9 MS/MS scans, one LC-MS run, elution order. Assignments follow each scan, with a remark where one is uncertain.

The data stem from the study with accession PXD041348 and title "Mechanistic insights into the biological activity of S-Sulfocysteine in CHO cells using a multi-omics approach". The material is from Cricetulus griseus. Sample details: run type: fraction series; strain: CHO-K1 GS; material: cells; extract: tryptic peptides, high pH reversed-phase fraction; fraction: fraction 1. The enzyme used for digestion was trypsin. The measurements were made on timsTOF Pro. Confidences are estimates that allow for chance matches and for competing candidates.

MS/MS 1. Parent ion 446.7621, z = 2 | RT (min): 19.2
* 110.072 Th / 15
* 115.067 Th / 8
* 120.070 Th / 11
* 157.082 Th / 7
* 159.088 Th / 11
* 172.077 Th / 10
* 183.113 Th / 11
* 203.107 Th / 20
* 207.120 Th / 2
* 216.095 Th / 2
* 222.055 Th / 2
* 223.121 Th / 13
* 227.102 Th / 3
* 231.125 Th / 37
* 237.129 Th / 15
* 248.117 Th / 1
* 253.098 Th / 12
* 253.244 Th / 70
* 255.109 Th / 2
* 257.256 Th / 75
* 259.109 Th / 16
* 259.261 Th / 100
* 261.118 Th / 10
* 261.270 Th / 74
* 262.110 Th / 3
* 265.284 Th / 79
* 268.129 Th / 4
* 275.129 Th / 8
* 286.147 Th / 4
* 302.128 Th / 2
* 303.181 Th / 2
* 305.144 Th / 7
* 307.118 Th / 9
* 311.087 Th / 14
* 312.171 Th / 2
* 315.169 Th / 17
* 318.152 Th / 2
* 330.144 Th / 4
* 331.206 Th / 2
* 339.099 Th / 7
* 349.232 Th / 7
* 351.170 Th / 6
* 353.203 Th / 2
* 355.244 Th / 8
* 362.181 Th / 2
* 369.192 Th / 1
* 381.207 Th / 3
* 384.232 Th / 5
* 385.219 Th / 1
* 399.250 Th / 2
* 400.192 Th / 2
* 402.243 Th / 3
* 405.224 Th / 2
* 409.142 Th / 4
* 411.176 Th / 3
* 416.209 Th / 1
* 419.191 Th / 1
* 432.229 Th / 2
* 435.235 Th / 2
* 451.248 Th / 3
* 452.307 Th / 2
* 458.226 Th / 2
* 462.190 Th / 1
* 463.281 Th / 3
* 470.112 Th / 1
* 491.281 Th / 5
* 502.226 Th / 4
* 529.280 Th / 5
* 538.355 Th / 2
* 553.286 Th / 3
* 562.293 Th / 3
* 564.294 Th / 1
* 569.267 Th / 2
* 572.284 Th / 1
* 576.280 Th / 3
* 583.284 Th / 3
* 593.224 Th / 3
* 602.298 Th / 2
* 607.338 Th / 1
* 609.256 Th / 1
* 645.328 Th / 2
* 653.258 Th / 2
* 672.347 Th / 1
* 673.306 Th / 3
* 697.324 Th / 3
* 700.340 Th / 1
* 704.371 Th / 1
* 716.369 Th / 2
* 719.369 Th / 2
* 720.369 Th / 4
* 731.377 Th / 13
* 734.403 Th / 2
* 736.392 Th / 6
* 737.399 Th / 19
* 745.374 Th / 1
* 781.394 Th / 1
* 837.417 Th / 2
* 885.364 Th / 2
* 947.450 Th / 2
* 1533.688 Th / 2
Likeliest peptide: none found

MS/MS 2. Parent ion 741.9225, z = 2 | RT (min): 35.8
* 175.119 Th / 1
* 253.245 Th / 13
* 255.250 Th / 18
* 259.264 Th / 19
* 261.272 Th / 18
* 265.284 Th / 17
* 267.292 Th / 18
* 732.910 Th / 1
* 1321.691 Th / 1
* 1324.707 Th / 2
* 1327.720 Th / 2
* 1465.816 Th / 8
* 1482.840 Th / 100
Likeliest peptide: [TMTpro]-EESEK[TMTpro]PR
Assignment confidence: toss-up
Labelled peaks: y1 (175.12), precursor-H2O^2 (732.91), precursor (1482.84)

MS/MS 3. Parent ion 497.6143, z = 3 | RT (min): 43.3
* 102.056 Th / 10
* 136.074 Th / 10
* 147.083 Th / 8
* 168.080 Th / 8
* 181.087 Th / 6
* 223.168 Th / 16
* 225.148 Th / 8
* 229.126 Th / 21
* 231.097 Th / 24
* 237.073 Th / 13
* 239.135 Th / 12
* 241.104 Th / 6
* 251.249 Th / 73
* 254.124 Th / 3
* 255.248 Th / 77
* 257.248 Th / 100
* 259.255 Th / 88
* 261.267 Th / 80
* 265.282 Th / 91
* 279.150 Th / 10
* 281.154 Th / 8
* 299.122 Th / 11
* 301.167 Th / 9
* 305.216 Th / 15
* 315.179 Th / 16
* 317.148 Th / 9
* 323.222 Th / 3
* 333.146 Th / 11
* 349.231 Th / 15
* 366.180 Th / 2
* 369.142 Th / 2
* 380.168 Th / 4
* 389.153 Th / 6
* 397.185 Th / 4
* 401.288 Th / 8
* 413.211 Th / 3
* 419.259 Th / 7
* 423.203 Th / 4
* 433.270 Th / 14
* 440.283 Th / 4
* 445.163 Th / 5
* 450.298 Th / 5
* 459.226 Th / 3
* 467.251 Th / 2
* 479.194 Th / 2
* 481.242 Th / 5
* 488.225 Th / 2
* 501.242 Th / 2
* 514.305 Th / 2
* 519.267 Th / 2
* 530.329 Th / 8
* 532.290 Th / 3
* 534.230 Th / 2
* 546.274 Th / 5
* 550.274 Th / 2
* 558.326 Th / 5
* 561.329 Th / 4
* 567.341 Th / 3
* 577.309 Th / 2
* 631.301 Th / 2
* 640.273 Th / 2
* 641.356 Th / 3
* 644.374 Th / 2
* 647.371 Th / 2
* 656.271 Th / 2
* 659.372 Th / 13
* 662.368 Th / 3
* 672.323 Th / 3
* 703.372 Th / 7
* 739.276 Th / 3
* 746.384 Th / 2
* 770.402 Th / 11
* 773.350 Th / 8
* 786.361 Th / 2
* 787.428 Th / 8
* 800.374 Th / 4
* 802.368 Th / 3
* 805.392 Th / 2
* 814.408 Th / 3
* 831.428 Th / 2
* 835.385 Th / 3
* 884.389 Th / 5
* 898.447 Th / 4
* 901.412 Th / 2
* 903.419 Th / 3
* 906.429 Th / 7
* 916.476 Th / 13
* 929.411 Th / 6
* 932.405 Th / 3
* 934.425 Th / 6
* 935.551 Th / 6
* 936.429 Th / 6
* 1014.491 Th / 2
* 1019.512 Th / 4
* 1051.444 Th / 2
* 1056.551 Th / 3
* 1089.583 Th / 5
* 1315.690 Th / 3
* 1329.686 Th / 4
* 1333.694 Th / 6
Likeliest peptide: [TMTpro]-NREQEEIIR
Assignment confidence: very likely
Labelled peaks: y3 (401.29), y4 (530.33), y5 (659.37), y6 (787.43), y7 (916.48), b1 (419.26), y5-H2O (641.36), y6-NH3 (770.40), b2-NH3 (558.33), Imm-E (102.06), intact tag (305.22)

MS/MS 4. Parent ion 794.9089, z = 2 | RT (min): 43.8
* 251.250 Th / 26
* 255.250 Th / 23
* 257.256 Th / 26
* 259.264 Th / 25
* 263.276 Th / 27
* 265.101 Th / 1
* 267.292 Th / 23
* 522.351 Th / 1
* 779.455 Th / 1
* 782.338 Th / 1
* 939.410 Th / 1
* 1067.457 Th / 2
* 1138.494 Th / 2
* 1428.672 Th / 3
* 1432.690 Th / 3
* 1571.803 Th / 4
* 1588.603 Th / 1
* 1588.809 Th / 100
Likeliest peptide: [TMTpro]-DAENDSMAK[TMTpro]
Assignment confidence: toss-up
Labelled peaks: y2 (522.35), b7 (1067.46), b8 (1138.49), precursor (1588.81)

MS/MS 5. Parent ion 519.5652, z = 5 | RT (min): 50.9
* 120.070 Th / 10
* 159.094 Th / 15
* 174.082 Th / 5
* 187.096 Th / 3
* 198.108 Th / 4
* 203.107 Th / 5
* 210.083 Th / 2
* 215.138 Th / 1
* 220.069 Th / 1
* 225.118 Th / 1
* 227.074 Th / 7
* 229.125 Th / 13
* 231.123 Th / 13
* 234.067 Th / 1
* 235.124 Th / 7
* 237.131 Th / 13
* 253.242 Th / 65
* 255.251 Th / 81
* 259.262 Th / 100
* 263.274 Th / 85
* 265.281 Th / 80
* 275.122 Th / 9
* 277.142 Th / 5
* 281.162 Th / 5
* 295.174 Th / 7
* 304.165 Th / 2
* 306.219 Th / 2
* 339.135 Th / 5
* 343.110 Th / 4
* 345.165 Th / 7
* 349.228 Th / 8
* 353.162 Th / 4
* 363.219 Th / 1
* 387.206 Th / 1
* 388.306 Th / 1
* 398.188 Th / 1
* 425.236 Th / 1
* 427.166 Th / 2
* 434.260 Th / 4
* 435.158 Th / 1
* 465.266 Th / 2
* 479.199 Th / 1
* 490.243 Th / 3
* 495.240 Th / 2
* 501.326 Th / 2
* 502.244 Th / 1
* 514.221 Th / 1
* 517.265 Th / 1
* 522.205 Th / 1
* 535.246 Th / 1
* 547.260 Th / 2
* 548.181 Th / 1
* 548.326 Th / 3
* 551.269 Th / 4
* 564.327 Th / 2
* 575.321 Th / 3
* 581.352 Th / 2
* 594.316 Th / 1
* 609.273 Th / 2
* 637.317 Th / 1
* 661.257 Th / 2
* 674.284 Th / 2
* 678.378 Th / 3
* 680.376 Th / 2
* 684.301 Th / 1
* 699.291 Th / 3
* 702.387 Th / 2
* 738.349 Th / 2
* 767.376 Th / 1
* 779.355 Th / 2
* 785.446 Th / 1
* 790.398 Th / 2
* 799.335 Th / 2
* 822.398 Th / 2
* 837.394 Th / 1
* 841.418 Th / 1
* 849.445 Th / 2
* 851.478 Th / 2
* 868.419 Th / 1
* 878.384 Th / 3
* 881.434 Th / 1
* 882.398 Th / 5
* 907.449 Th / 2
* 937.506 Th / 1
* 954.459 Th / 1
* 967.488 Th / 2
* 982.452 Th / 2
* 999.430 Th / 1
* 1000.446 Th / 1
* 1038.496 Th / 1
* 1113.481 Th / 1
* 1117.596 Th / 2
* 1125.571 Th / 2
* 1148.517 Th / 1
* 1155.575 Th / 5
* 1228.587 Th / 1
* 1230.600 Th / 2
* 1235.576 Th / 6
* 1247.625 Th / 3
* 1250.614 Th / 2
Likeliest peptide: unknown

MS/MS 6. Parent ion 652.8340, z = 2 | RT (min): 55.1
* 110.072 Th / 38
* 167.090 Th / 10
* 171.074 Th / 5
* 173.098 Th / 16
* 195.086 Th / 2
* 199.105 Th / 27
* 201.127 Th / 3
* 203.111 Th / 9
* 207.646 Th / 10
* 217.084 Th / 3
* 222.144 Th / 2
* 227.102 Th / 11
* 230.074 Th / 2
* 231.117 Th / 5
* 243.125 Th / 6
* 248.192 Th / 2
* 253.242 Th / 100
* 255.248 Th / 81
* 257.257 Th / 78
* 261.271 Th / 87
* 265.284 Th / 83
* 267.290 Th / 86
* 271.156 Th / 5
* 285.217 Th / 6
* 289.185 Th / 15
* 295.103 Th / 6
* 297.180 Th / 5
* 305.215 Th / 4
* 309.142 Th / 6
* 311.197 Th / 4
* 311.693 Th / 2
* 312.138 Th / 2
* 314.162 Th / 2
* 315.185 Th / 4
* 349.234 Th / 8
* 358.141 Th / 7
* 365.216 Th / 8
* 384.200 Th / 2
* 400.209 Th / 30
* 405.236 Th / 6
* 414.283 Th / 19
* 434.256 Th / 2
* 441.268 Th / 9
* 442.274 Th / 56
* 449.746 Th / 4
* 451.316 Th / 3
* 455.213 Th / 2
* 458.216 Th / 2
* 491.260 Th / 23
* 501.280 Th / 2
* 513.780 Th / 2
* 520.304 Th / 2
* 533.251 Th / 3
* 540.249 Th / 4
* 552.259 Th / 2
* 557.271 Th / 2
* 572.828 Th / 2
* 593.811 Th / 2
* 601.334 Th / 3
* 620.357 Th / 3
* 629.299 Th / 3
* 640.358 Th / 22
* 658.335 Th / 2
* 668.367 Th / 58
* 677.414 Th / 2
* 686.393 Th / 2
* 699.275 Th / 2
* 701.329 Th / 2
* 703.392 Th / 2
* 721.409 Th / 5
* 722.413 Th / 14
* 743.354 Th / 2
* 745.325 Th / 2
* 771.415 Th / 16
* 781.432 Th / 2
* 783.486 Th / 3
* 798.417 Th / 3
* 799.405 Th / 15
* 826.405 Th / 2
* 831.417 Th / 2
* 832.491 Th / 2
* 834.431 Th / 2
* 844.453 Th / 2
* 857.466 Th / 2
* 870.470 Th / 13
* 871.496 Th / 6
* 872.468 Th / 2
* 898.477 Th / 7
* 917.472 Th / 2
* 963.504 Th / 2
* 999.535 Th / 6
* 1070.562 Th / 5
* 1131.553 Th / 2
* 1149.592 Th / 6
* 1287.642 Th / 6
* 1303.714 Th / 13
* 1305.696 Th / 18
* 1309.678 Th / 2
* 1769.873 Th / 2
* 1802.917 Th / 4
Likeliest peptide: [TMTpro]-HPEMVTAES
Assignment confidence: long shot
Labelled peaks: b1 (442.27), b3 (668.37), b4 (799.41), b4^2 (400.21), b5 (898.48), b5^2 (449.75), b6 (999.54), b7 (1070.56), y2-H2O (217.08), b6-H2O^2 (491.26), a1 (414.28), a4 (771.42), int(PEM) (358.14), int(PEMVTA) (629.30), Imm-H (110.07), intact tag (305.22)

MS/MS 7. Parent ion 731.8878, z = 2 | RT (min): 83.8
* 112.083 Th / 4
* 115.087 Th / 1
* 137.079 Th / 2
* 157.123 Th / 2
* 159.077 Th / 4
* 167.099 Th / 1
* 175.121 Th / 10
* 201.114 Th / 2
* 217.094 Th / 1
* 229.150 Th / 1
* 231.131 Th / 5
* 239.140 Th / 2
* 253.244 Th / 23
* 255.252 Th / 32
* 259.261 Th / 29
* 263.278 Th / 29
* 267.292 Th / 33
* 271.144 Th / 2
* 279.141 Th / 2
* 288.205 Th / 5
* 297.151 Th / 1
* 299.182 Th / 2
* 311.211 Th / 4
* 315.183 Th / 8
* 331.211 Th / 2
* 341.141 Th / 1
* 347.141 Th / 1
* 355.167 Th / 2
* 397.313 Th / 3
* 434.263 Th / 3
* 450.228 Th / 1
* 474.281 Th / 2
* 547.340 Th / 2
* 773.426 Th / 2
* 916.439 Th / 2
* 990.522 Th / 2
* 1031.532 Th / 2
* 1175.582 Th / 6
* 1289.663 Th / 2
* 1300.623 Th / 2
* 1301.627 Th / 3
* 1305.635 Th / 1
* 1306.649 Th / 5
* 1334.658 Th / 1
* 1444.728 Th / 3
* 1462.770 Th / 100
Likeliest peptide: [TMTpro]-ELPETDADLR
Assignment confidence: likely
Labelled peaks: y1 (175.12), y2 (288.21), y8 (916.44), b1 (434.26), b2 (547.34), b4 (773.43), b8 (1175.58), precursor (1462.77)

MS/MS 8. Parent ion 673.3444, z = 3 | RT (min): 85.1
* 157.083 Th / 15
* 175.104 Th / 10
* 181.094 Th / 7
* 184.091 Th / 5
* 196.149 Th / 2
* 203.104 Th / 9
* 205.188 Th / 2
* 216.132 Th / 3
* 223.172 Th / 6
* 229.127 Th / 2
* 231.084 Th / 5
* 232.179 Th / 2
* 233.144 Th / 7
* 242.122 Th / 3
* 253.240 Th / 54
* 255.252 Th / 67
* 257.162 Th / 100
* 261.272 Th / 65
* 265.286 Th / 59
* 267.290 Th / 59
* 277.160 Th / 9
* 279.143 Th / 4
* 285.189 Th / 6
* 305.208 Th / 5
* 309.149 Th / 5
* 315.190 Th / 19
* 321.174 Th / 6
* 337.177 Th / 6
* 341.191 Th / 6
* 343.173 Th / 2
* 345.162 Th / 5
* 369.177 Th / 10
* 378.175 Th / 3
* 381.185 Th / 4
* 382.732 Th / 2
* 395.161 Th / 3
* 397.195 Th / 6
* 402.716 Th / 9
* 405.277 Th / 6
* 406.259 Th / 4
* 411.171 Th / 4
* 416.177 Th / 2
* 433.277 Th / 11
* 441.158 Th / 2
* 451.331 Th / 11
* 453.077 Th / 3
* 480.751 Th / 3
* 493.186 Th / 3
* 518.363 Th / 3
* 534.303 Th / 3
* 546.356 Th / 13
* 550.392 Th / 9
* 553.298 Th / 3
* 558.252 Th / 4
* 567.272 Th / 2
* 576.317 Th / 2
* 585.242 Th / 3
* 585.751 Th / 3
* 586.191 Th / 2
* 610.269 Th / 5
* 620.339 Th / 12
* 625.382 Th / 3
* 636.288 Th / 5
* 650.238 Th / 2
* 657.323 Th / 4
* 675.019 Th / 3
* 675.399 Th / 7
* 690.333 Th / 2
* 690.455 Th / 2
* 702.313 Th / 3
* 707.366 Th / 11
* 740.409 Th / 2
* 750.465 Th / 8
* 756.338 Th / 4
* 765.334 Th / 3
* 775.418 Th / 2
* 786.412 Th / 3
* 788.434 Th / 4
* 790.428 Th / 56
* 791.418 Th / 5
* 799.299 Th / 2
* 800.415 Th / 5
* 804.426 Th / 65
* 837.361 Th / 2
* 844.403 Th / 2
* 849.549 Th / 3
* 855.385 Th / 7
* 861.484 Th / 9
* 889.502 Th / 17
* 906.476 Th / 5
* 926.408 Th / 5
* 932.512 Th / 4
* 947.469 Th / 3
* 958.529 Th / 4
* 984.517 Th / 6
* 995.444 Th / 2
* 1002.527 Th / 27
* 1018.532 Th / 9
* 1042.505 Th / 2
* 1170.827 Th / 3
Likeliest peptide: no peptide assigned
Several fragments fit a peptide of similar m/z: [TMTpro]-QIEDVEPTPSSSSAIR (3+), giving b2 (546.36), y6 (620.34), b3 (675.40), y7 (707.37), b4 (790.43), y8 (804.43), y10 (1002.53), b6 (1018.53)

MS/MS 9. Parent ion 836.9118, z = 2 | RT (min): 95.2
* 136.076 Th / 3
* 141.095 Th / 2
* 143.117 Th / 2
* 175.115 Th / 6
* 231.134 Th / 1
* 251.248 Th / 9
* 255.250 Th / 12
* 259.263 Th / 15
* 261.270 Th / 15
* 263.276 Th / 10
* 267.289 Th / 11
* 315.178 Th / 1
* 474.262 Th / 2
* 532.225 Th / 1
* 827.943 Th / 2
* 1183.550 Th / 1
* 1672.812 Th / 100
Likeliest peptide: [TMTpro]-GEEIYGMDEGIR
Assignment confidence: toss-up
Labelled peaks: y4 (474.26), precursor (1672.81), Imm-Y (136.08)